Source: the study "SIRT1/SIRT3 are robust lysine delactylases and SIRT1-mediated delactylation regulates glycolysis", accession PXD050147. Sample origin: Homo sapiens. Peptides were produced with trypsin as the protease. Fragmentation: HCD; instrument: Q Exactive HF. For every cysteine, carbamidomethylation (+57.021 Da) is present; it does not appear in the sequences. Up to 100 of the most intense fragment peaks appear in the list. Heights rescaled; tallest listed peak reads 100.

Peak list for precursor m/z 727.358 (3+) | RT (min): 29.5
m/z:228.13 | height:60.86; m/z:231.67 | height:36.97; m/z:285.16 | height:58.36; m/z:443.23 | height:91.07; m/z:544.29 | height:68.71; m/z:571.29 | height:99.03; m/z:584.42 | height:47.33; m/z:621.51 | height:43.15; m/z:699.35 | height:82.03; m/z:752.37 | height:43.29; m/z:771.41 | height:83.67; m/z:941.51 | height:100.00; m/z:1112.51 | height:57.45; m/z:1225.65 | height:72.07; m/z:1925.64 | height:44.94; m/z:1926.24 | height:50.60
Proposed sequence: GK[+42.0106]GAAAAAAASGAAGGGGGGAGAGAPGGGR
Assignment confidence: 0.55
Not ruled out: none of these (confidence 0.45)
Measured neutral mass: 2179.052 Da
Fragment assignments:
228.13	b2+
285.16	b3+
443.23	y5+
571.29	y7+
699.35	y9+
1112.51	y16+